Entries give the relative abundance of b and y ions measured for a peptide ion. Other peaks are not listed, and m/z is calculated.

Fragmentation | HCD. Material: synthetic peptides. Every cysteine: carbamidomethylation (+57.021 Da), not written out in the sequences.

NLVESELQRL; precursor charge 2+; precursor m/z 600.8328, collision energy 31
132.102 : 30 "y1"
228.134 : 450 "b2"
288.203 : 70 "y2"
327.203 : 250 "b3"
416.262 : 60 "y3"
456.245 : 20 "b4"
529.346 : 140 "y4"
543.277 : 10 "b5"
658.388 : 90 "y5"
745.420 : 500 "y6"
874.463 : 999 "y7"
973.531 : 919 "y8"

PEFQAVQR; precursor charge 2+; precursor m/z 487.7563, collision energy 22
175.119 : 85 "y1"
227.103 : 786 "b2"
303.178 : 85 "y2"
374.171 : 170 "b3"
374.709 : 64 "y6^2"
402.246 : 128 "y3"
473.283 : 298 "y4"
502.230 : 106 "b4"
573.267 : 64 "b5"
601.342 : 276 "y5"
672.335 : 42 "b6"
748.410 : 999 "y6"
800.394 : 21 "b7"
877.453 : 298 "y7"

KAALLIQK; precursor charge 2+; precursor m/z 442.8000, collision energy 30
147.113 : 937 "y1"
200.139 : 187 "b2"
271.176 : 94 "b3"
275.171 : 468 "y2"
384.261 : 156 "b4"
388.255 : 343 "y3"
497.345 : 437 "b5"
501.340 : 250 "y4"
610.429 : 312 "b6"
614.424 : 219 "y5"
685.461 : 718 "y6"
756.498 : 999 "y7"

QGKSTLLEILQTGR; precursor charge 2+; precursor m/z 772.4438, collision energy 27
333.188 : 222 "y3"
461.247 : 333 "y4"
574.331 : 555 "y5"
615.346 : 222 "b6"
679.904 : 555 "y12^2"
687.415 : 444 "y6"
708.414 : 222 "y13^2"
816.457 : 777 "y7"
929.541 : 999 "y8"
1042.625 : 444 "y9"
1143.673 : 444 "y10"
1230.705 : 999 "y11"

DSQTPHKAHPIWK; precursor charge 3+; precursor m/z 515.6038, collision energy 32
147.113 : 190 "y1"
203.066 : 250 "b2"
272.168 : 190 "y4^2"
331.125 : 110 "b3"
333.192 : 649 "y2"
340.698 : 50 "y5^2"
376.216 : 30 "y6^2"
432.173 : 140 "b4"
440.264 : 80 "y7^2"
446.276 : 60 "y3"
501.741 : 90 "b9^2"
508.793 : 659 "y8^2"
543.329 : 759 "y4"
550.268 : 30 "b10^2"
557.319 : 999 "y9^2"
606.810 : 70 "b11^2"
607.843 : 350 "y10^2"
666.284 : 10 "b6"
671.873 : 130 "y11^2"
680.388 : 100 "y5"
699.849 : 40 "b12^2"
715.389 : 100 "y12^2"
751.425 : 180 "y6"
794.379 : 20 "b7"
865.416 : 20 "b8"
879.520 : 210 "y7"
1002.475 : 40 "b9"
1016.579 : 50 "y8"
1113.632 : 60 "y9"

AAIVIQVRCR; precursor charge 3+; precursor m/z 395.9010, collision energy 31
143.081 : 110 "b2"
175.119 : 100 "y1"
256.166 : 40 "b3"
295.663 : 10 "y4^2"
335.150 : 20 "y2"
359.693 : 30 "y5^2"
416.235 : 450 "y6^2"
465.769 : 999 "y7^2"
522.311 : 709 "y8^2"
557.829 : 250 "y9^2"
718.378 : 20 "y5"
831.462 : 20 "y6"

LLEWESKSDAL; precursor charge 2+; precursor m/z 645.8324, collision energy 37
132.102 : 470 "y1"
203.139 : 170 "y2"
227.175 : 999 "b2"
356.218 : 220 "b3"
533.293 : 500 "y5"
620.325 : 639 "y6"
749.368 : 300 "y7"
935.447 : 310 "y8"
1064.490 : 140 "y9"

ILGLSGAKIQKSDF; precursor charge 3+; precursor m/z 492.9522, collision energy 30
166.086 : 40 "y1"
227.175 : 160 "b2"
281.113 : 30 "y2"
284.197 : 70 "b3"
368.145 : 20 "y3"
433.243 : 10 "y7^2"
468.761 : 10 "y8^2"
496.240 : 60 "y4"
497.272 : 50 "y9^2"
540.788 : 270 "y10^2"
597.330 : 80 "y11^2"
624.299 : 60 "y5"
625.841 : 999 "y12^2"
682.383 : 450 "y13^2"
737.383 : 50 "y6"
740.466 : 10 "b8"
865.478 : 40 "y7"
936.515 : 10 "y8"
993.536 : 30 "y9"
1080.568 : 60 "y10"

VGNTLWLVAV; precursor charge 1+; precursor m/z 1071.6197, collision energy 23
485.272 : 110 "b5"
587.355 : 140 "y5"
671.351 : 290 "b6"
784.435 : 649 "b7"
883.504 : 999 "b8"
954.541 : 819 "b9"